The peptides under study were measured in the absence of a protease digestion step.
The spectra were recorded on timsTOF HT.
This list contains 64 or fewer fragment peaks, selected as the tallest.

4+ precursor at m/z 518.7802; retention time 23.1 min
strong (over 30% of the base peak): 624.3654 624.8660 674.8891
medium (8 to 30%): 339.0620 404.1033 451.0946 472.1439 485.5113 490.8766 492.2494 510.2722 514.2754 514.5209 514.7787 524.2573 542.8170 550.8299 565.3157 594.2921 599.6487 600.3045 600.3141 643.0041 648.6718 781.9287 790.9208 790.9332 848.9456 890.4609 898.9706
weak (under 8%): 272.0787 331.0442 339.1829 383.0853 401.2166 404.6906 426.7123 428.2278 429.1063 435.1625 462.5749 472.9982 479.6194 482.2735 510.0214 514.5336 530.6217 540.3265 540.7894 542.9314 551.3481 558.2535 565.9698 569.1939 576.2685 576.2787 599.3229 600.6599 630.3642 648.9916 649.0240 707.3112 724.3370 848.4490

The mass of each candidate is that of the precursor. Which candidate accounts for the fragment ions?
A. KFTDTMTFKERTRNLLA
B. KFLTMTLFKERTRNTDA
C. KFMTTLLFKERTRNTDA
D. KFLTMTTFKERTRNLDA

Choice A (KFTDTMTFKERTRNLLA). Ion matches (b and y): 11 for A, 4 for B, 4 for C and 3 for D.

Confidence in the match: confident
Annotated peaks:
y9(2+) 550.8299
y10(2+) 624.3654
y11(2+) 674.8891
y13(2+) 790.9332
y14(2+) 848.4490
y14(3+) 565.9698
y15(2+) 898.9706
y15(3+) 599.6487
y16(3+) 648.6718
b4 492.2494
b6 724.3370
y13-18(2+) 781.9287
y15-17(2+) 890.4609
b5-17 576.2685
b6-17 707.3112
precursor-18(4+) 514.2754
precursor-17(4+) 514.5209
y10(2+) iso1 624.8660
y14(2+) iso1 848.9456